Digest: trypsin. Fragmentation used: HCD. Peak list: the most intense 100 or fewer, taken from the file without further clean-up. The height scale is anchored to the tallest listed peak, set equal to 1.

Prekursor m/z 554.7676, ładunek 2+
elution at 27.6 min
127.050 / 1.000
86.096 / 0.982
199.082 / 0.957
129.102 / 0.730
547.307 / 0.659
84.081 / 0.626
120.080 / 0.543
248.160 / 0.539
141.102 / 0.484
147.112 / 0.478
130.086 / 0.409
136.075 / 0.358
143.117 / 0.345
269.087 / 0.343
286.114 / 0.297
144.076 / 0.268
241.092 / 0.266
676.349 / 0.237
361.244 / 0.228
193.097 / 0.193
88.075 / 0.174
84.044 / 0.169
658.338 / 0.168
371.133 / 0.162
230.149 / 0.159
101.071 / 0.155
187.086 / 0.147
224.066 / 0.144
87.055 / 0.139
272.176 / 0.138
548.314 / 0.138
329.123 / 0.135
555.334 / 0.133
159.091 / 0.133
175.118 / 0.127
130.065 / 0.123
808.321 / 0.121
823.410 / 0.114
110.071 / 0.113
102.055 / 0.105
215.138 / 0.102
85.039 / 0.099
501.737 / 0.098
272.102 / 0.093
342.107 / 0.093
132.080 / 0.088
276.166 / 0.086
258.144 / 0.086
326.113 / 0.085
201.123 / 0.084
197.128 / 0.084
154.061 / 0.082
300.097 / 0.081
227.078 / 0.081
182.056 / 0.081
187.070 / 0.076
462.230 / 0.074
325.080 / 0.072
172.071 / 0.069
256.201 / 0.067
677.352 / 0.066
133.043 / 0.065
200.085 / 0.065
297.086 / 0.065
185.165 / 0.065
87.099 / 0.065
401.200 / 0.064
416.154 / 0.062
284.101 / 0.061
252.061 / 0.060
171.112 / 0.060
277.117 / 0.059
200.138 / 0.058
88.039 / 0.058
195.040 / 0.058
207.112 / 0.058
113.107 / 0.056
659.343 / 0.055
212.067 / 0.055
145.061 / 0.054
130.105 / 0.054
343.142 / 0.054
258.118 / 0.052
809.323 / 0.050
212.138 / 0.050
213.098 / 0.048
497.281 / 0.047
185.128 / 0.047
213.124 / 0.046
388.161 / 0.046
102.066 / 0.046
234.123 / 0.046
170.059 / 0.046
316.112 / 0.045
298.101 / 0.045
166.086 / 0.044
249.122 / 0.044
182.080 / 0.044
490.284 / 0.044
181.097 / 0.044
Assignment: [Carbamidomethyl]-NNFEGEITK (0.90)
Molecular formula: C47H73N13O18 | Theoretical neutral mass: 1107.5197 Da | Precursor mass error: +0.9 ppm | Explained intensity: 48% | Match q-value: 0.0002 | Order not fixed by the main ion series: none
Ions assigned:
mz,ion
147.11,y1
248.16,y2
361.24,y3
490.28,y4
547.31,y5
676.35,y6
823.41,y7
172.07,b1
286.11,b2
129.10,y1-18
130.09,y1-17
230.15,y2-18
658.34,y6-18
269.09,b2-17
416.15,b3-17
144.08,a1
258.12,a2
298.10,int. EGE-18
316.11,int. EGE
401.20,int. GEIT
84.04,imm(E-18)
84.08,imm(K-17)
86.10,imm(L/I)
87.06,imm(N)
102.06,imm(E)
120.08,imm(F)
87.10,imm(L/I) M+1
130.11,y1-18 M+1
548.31,y5 M+1
659.34,y6-18 M+1
677.35,y6 M+1